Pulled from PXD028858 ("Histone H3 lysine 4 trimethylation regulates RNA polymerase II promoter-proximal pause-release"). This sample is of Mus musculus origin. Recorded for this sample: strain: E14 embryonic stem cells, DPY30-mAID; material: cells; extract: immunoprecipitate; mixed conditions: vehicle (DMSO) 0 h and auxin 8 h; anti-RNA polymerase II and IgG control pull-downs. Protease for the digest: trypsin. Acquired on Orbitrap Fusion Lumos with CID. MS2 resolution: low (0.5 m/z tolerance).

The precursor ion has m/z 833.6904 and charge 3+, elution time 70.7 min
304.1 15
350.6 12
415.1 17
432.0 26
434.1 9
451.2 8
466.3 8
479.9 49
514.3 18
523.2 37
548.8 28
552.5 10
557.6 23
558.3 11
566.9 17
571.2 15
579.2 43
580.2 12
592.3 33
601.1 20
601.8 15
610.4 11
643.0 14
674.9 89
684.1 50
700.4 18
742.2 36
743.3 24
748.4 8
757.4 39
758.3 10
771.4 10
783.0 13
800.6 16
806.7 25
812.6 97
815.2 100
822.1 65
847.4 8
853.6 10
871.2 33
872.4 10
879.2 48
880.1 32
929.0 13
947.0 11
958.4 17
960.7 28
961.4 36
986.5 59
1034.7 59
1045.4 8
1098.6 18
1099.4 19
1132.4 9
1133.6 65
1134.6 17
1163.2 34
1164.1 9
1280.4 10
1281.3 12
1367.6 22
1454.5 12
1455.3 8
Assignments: 304.1 -> y2, 350.6 -> b3^2+, 415.1 -> b4^2+ or y3-NH3, 432.0 -> y3, 434.1 -> b1, 479.9 -> b5^2+, 523.2 -> b6^2+, 566.9 -> b7^2+, 571.2 -> b2, 579.2 -> y4, 580.2 -> y4 M+1, 610.4 -> b8^2+, 674.9 -> b9-H2O^2+, 684.1 -> y10^2+ or b9^2+, 700.4 -> b3, 742.2 -> y5, 748.4 -> b10-H2O^2+, 757.4 -> b10^2+, 771.4 -> y12^2+, 815.2 -> b11^2+, 871.2 -> y6, 872.4 -> y6 M+1, 879.2 -> b12^2+, 958.4 -> b5, 961.4 -> b13^2+, 986.5 -> y7, 1034.7 -> b14^2+, 1045.4 -> b6, 1098.6 -> b15^2+, 1132.4 -> b7, 1133.6 -> y8, 1134.6 -> y8 M+1, 1163.2 -> b16^2+, 1280.4 -> y9, 1367.6 -> y10, 1454.5 -> y11
Candidates:
- [+304.2071]-EHEEESSSM[+15.9949]FDEYFQER 99%
Modified residues: a TMTpro tag on the N-terminus and oxidation on M9
Formula: C100[13C]7H152N24[15N]2O41S
Monoisotopic mass: 2498.0505 Da
Mass error: -0.4 ppm
Explained intensity: 64%
Bonds covered: 15 of 16
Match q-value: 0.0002
Protein match: GPN-loop GTPase 3 (Gpn3, Q9D3W4)
Species: Mus musculus
Order not fixed by the main ion series: none